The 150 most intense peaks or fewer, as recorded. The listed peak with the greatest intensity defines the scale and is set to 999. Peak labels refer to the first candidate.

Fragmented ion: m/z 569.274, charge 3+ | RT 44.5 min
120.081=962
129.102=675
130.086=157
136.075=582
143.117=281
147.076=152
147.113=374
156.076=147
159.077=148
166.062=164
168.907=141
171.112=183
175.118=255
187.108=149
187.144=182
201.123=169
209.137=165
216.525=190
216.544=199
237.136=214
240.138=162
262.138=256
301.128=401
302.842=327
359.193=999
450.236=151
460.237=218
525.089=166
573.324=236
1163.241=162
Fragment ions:
147.113	y1
262.138	y2
359.193	y3
460.237	y4
573.324	y5
301.128	b2
129.102	y1-H2O
130.086	y1-NH3
143.117	int. AV-CO
159.077	int. TG
171.112	int. AV
120.081	imm F
136.075	imm Y
Peptide candidates:
1. YHTGAGFNDAVLTPDK, high
Elemental formula: C76H112N20O25
Bond coverage: 6 of 15
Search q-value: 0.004
Cleavage: one end was not made by the enzyme

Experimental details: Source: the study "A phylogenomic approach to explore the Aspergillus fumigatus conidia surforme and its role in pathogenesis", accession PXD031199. The sample: material: conidial surface peptides (trypsin shaving); medium: potato dextrose agar. Protein cleavage by trypsin. Analysis was carried out on Q Exactive HF.